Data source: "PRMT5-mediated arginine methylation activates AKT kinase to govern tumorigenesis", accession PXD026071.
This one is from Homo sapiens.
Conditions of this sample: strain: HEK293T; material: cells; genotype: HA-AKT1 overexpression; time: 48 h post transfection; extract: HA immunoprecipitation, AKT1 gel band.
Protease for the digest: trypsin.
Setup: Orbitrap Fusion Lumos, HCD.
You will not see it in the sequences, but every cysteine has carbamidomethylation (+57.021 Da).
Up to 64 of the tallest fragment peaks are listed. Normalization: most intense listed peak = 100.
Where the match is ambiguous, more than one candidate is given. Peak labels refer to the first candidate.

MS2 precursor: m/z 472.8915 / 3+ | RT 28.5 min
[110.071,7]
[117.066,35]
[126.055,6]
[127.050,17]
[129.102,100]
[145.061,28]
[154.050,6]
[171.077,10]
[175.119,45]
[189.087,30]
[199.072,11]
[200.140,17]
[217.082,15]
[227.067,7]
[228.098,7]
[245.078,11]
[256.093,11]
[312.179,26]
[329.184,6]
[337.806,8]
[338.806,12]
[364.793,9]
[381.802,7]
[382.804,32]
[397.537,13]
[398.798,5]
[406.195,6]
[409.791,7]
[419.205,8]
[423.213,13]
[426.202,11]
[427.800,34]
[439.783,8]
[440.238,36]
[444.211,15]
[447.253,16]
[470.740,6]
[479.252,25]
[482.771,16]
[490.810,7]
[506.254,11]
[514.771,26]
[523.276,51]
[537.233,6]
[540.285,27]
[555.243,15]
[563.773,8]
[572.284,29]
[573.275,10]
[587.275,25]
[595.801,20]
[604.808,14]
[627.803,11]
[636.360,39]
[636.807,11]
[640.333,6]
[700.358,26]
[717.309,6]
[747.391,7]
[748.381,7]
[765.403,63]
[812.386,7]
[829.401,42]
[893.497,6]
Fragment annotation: y(6)-CH4SO = 765.40, y(4)-CH4SO = 523.28, y(1) = 175.12, y(6) = 829.40, y(5)-CH4SO = 636.36, y(3) = 440.24, a(2) = 117.07, y(9) 2+ = 572.28, b(2) = 145.06, y(9)-CH4SO 2+ = 540.29, y(2) = 312.18, y(8) 2+ = 514.77, y(5) = 700.36, y(7) 2+ = 479.25, y(4) = 587.28, b(2)-H2O = 127.05, y(8)-CH4SO 2+ = 482.77, y(7)-CH4SO 2+ = 447.25, internal EDAK = 444.21, y(10)-CH4SO 2+ = 604.81, y(3)-NH3 = 423.21, y(10) 2+ = 636.81, b(3)-H2O = 256.09, y(10)-H2O 2+ = 627.80, y(8)-NH3 2+ = 506.25, y(9)-NH3 2+ = 563.77, Imm-H = 110.07, b(8)-H2O = 812.39, internal AKE = 329.18, y(7)-NH3 2+ = 470.74, y(7)-CH4SO = 893.50, b(7) = 717.31, y(6)-H2O 2+ = 406.20
Peptide: GSEDAKEIM[+15.9949]QHR (prob. 99%)
PTMs: oxidation on M9 | Elemental formula: C56H93N19O22S | Monoisotopic mass: 1415.6463 Da | Mass error: +4.5 ppm | Cleavages seen: 10 of 11 | From protein: RAC-alpha serine/threonine-protein kinase (AKT1, P31749) | Location: 395-406 | Species: Homo sapiens | Stretches of unproven order: G1-S2